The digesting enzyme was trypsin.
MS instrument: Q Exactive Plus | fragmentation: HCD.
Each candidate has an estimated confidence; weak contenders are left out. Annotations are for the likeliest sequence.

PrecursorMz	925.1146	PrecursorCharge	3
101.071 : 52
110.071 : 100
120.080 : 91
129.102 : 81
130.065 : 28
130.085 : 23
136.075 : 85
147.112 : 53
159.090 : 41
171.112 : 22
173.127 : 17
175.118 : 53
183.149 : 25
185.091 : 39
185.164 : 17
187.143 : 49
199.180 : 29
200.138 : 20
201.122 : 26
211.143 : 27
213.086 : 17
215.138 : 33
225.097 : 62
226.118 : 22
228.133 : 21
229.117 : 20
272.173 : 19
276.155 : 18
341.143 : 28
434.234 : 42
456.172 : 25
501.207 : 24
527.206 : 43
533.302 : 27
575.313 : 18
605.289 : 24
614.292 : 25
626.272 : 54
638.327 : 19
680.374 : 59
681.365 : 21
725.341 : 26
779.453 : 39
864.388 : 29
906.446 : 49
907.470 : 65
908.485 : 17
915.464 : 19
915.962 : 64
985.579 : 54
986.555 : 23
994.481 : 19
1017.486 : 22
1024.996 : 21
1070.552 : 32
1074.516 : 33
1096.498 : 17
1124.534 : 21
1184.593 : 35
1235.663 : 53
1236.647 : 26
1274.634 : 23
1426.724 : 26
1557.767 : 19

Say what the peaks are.
175.118 y1, 434.234 y4, 533.302 y5, 680.374 y6, 1070.552 y9, 1184.593 y10, 1426.724 y11, 1557.767 y12, 1024.996 y16²⁺, 1074.516 y17²⁺, 213.086 b2, 341.143 b3, 456.172 b4, 527.206 b5, 626.272 b6, 725.341 b7, 915.962 y14-H2O²⁺, 185.091 a2, 101.071 imm. Q, 120.080 imm. F, 136.075 imm. Y

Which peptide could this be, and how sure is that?
1) DPQDAVVAEQYMK[GG]NYQVFVSTAR [near certain]

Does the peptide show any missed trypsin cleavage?
No missed sites.